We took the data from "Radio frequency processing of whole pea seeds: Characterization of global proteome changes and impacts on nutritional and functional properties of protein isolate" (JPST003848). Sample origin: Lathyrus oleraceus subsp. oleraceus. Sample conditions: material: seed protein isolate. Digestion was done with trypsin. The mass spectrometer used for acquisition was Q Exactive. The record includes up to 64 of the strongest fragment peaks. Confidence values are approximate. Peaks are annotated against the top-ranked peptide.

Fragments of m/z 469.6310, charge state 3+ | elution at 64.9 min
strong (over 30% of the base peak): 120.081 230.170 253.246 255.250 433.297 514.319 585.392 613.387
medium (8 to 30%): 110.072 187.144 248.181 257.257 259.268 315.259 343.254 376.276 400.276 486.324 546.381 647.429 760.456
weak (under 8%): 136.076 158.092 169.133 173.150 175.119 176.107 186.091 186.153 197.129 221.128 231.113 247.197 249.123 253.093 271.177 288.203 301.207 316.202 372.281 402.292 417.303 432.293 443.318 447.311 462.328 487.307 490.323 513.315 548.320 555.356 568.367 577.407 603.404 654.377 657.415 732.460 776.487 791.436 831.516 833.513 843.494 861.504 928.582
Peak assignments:
m/z 376.28: y1
m/z 433.30: y2
m/z 546.38: y3
m/z 647.43: y4
m/z 343.25: b1
m/z 400.28: b2
m/z 514.32: b3
m/z 613.39: b4
m/z 760.46: b5
m/z 861.50: b6
m/z 776.49: y5-H2O
m/z 843.49: b6-H2O
m/z 315.26: a1
m/z 372.28: a2
m/z 486.32: a3
m/z 585.39: a4
m/z 732.46: a5
m/z 833.51: a6
m/z 221.13: int(FT-CO)
m/z 231.11: int(FT-H2O)
m/z 249.12: int(FT)
m/z 120.08: Imm-F
m/z 230.17: intact tag
Candidates: {"[TMT6plex]-LGNVFTIGK[TMT6plex]": "very strong"}
Elemental formula: C60[13C]8H113N13[15N]2O16; Residues the ladder does not order: none